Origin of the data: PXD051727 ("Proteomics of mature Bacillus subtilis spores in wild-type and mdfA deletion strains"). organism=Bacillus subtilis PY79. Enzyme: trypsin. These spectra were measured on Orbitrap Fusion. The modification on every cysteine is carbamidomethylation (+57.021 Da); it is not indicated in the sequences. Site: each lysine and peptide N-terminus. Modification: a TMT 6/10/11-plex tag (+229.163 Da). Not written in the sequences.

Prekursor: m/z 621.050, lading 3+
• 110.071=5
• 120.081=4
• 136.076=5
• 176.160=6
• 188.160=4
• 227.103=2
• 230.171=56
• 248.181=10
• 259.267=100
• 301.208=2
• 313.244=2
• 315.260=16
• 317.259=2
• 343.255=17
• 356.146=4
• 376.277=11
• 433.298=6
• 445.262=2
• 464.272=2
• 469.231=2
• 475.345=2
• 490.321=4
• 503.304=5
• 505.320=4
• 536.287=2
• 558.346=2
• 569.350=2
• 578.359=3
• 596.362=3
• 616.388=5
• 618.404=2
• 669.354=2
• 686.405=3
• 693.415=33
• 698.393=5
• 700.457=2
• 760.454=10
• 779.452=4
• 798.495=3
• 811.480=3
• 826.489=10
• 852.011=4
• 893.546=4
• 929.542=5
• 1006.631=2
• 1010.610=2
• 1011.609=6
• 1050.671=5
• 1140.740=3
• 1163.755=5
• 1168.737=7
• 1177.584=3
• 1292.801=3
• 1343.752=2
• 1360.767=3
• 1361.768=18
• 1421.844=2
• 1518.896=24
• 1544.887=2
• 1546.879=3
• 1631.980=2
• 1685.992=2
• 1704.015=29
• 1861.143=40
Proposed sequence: LPEELKPYGK, probability 99%
Formula: C79[13C]12H148N15[15N]3O22; Calculated monoisotopic mass: 1860.1329 Da; Share of listed intensity explained: 48%; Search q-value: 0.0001; Protein's organism: Bacillus subtilis; Precursor neutral mass: 1860.128 Da; Residues the ladder does not order: none
Peak annotations: 136.076 -> imm(Y), 230.171 -> cleaved tag, 315.260 -> a1, 343.255 -> b1, 356.146 -> PEE internal, 376.277 -> y1, 433.298 -> y2, 469.231 -> PEEL internal, 569.350 -> b3, 596.362 -> y3, 693.415 -> y4, 698.393 -> b4, 811.480 -> b5, 826.489 -> PEELK internal, 1050.671 -> y5, 1140.740 -> a6, 1163.755 -> y6, 1168.737 -> b6, 1292.801 -> y7, 1421.844 -> y8, 1518.896 -> y9, 1861.143 -> precursor